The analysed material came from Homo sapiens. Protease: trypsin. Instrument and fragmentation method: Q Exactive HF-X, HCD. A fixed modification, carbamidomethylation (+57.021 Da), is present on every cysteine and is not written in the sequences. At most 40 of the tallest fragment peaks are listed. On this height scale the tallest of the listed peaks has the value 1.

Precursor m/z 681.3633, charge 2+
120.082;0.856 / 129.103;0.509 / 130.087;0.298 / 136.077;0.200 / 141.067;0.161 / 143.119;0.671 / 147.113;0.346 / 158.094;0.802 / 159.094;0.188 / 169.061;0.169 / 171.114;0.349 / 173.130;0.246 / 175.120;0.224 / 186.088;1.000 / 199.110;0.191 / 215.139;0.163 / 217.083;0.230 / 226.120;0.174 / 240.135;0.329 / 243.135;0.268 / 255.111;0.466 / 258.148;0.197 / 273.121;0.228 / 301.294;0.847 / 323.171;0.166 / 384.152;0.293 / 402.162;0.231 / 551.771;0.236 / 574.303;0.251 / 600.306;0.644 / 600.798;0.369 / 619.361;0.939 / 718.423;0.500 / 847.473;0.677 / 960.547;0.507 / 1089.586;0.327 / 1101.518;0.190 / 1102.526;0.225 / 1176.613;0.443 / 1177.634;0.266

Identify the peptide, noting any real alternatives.
NASEIEVPFVTR
Probability correct: 99%
Not ruled out: none close

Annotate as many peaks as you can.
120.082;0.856 imm(F) / 129.103;0.509 unknown / 130.087;0.298 unknown / 136.077;0.200 unknown / 141.067;0.161 unknown / 143.119;0.671 unknown / 147.113;0.346 unknown / 158.094;0.802 a2 / 159.094;0.188 unknown / 169.061;0.169 b2-NH3 / 171.114;0.349 unknown / 173.130;0.246 unknown / 175.120;0.224 y1 / 186.088;1.000 b2 / 199.110;0.191 unknown / 215.139;0.163 int EI-CO / 217.083;0.230 int SE / 226.120;0.174 unknown / 240.135;0.329 unknown / 243.135;0.268 int EI / 255.111;0.466 b3-H2O / 258.148;0.197 unknown / 273.121;0.228 b3 / 301.294;0.847 unknown / 323.171;0.166 unknown / 384.152;0.293 b4-H2O / 402.162;0.231 b4 / 551.771;0.236 unknown / 574.303;0.251 unknown / 600.306;0.644 unknown / 600.798;0.369 unknown / 619.361;0.939 y5 / 718.423;0.500 y6 / 847.473;0.677 y7 / 960.547;0.507 y8 / 1089.586;0.327 y9 / 1101.518;0.190 unknown / 1102.526;0.225 unknown / 1176.613;0.443 y10 / 1177.634;0.266 unknown

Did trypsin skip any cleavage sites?
No, none.